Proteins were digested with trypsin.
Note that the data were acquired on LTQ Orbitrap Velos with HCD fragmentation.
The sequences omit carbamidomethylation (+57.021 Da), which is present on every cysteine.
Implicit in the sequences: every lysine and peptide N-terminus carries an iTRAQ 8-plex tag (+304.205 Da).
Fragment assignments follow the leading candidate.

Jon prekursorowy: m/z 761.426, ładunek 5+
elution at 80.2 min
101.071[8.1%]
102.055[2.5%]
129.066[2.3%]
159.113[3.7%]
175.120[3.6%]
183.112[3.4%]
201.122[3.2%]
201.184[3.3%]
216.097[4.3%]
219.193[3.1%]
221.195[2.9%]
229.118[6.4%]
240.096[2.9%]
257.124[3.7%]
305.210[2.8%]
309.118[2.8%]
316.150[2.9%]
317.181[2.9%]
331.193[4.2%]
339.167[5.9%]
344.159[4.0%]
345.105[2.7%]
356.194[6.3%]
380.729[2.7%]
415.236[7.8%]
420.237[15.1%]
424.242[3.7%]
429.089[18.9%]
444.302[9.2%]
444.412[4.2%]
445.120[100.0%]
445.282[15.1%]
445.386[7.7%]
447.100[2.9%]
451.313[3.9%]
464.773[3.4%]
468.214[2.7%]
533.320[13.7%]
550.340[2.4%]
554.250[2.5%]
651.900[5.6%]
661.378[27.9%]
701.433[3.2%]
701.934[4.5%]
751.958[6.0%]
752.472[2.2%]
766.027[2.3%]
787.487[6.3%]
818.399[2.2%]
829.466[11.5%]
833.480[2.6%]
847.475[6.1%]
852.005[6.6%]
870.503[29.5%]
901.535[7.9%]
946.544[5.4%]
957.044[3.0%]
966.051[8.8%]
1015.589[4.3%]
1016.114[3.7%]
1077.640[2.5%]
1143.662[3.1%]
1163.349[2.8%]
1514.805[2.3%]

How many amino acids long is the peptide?
The peptide is 29 residues long.

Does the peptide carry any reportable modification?
None.

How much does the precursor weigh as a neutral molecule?
Neutral mass = 5 × (m/z − 1.00728) = 3802.094 Da.

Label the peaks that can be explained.
y1 +R 175.120
y8 870.503
y9^2+ +K 651.900
y10^2+ +V 701.433
y11^2+ +T 751.958
y12^2+ +A 787.487
y13^2+ +E 852.005
y14^2+ +V 901.535
y15^2+ +E 966.051
y16^2+ +V 1015.589
y18^2+ +QQ 1143.662
b1 +D 420.237
b2 +L 533.320
b3 +Q 661.378
b5 +VS 847.475
b6 +V 946.544
y15-18^2+ 957.044
b5-18 829.466
internal-SVE 316.150
internal-SQQ 344.159
internal-QQV 356.194
immonium Q 101.071
immonium E 102.055
cleaved tag 305.210
y10^2+ 13C 701.934
y11^2+ 13C 752.472

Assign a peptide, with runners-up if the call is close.
DLQVSVESQQVQQVEVEATVKPELTAALR
P(correct): 0.99
Runners-up: none close

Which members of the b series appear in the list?
b1, b2, b3, b5 and b6.